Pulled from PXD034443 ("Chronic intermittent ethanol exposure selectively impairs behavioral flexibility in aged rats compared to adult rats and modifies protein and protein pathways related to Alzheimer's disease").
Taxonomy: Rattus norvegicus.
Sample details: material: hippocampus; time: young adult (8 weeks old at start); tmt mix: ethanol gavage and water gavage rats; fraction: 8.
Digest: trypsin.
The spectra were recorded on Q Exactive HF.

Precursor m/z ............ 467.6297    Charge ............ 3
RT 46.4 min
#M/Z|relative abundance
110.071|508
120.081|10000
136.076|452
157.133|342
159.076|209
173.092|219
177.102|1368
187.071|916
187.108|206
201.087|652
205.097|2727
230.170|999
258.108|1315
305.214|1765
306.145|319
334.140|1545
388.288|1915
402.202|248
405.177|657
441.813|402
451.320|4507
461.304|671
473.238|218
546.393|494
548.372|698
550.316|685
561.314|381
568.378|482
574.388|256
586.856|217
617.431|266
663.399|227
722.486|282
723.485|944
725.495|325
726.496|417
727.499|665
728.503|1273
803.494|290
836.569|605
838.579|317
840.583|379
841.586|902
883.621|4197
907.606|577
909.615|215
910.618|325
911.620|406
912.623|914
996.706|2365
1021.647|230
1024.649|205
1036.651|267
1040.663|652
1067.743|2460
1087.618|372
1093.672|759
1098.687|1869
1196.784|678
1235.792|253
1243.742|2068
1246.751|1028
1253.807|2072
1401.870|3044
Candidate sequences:
- FGEALK[TMTpro]K[TMTpro] - 99%
Modifications: a TMTpro tag on K6 and a TMTpro tag on K7
Chemical formula: C53[13C]14H111N11[15N]4O16
Calculated monoisotopic mass: 1399.8684 Da
Error: -0.8 ppm
Organism: Rattus norvegicus
Order not shown by the fragments: none
Annotation: {"y1": 451.320, "y2": 883.621, "y3": 996.706, "y4": 1067.743, "y5": 1196.784, "y6": 1253.807, "b2": 205.097, "b3": 334.140, "b4": 405.177, "y6-H2O": 1235.792, "a2": 177.102, "a3": 306.145, "int(GE-CO)": 159.076, "int(EA-CO)": 173.092, "int(GE)": 187.071, "int(EA)": 201.087, "int(GEA)": 258.108, "int(LK[TMTpro])": 546.393, "int(ALK[TMTpro])": 617.431, "imm(F)": 120.081, "cleaved tag": 305.214}